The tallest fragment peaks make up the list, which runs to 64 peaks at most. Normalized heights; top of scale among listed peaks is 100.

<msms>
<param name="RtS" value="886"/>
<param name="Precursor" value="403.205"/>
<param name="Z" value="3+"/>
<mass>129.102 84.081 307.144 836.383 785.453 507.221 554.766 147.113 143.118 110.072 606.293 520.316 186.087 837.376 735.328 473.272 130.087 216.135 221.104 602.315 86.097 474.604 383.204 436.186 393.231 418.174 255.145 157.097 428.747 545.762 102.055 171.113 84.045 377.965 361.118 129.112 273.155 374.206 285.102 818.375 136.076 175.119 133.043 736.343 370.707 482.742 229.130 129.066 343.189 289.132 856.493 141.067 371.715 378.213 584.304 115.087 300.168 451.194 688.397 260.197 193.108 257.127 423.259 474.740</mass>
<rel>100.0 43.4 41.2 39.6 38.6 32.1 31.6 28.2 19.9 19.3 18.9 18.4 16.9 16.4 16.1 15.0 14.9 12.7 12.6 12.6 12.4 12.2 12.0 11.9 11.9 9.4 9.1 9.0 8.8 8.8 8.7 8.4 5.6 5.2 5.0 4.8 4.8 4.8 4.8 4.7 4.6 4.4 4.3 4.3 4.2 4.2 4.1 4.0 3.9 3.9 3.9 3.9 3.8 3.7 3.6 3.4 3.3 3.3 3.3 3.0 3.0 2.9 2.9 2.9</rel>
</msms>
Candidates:
1. VGSKTEVAEC[Carbamidomethyl]K, probability 99%
Mods: carbamidomethylation on C10 | Chemical formula: C49H86N14O19S | Protein match: General transcription factor 3C polypeptide 4 (GTF3C4, Q9UKN8) | Species: Homo sapiens | Neutral mass: 1206.593 Da
Annotated peaks: 129.102 a2, 84.081 imm(K-17), 307.144 y2, 836.383 y7, 507.221 y4, 554.766 y10^2, 147.113 y1, 143.118 int VA-28, 606.293 y5, 735.328 y6, 473.272 b5, 130.087 y1-17, 216.135 a3, 602.315 b6, 436.186 y3, 418.174 y3-18, 255.145 int GSK-18, 157.097 b2, 545.762 y10-18^2, 102.055 imm(E), 171.113 int VA, 84.045 imm(E-18), 361.118 int AEC[Carbamidomethyl], 273.155 int GSK, 374.206 int GSKT, 818.375 y7-18, 133.043 imm(C(cam)), 482.742 y8^2, 289.132 y2-18, 584.304 b6-18

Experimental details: Sample origin: Homo sapiens. Recorded for this sample: strain: U2OS; treatment: hydroxyurea; time: 2 h; extract: His10-SUMO-2 conjugate purification (denaturing). Digestion enzyme: trypsin. Fragmented by HCD.